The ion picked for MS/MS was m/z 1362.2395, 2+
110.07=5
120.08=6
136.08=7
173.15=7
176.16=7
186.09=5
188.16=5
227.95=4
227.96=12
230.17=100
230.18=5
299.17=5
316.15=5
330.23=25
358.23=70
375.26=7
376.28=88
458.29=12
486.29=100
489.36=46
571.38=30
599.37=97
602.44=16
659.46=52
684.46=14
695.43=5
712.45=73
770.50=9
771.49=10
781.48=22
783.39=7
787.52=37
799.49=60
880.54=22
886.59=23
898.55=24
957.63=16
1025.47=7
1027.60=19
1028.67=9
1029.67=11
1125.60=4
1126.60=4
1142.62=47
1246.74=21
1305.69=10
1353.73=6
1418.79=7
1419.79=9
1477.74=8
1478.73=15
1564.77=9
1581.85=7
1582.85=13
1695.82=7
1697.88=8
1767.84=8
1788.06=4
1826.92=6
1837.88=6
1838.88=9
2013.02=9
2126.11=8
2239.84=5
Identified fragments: 376.28 = y1; 489.36 = y2; 602.44 = y3; 659.46 = y4; 787.52 = y5; 886.59 = y6; 957.63 = y7; 1028.67 = y8; 1246.74 = y10; 1418.79 = y12; 1581.85 = y13; 358.23 = b1; 486.29 = b2; 599.37 = b3; 712.45 = b4; 799.49 = b5; 898.55 = b6; 1027.60 = b7; 1142.62 = b8; 1305.69 = b9; 1477.74 = b11; 1564.77 = b12; 1695.82 = b13; 1837.88 = b15; 770.50 = y5-NH3; 695.43 = b4-NH3; 781.48 = b5-H2O; 880.54 = b6-H2O; 1125.60 = b8-NH3; 330.23 = a1; 458.29 = a2; 571.38 = a3; 684.46 = a4; 771.49 = a5; 1353.73 = p-NH3 2+; 186.09 = internal QG; 299.17 = internal AVQ; 316.15 = internal SVE; 136.08 = immonium Y; 230.17 = whole tag; 1126.60 = b8-NH3 13C; 1419.79 = y12 13C; 1838.88 = b15 13C
Top candidate: (tmt)-QQLLSVEDYGDSMAAVQGLLK(tmt)
Confidence: 0.99
Mods: a TMT 6/10/11-plex tag on the N-terminus and a TMT 6/10/11-plex tag on K21
Chemical formula: C114[13C]8H201N27[15N]2O38S
Monoisotopic mass: 2722.4617 Da
Precursor mass error: +1.0 ppm
Intensity explained: 88%
Bonds covered: 19 of 20
Source protein: Spectrin alpha chain (alpha-Spec, P13395)
Protein's organism: Drosophila melanogaster
Measured neutral mass: 2722.464 Da
Residues the ladder does not order: G10-D11

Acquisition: Taxon: Drosophila melanogaster. Sample details: material: embryos; time: 18-24 h after egg laying; extract: anti-HA immunoprecipitation; mixed conditions: BRWD3-HA IP and Oregon-R control IP, 3 replicates each. The protease used was trypsin. The fragmentation method was HCD, and the measurements were made on Orbitrap Fusion.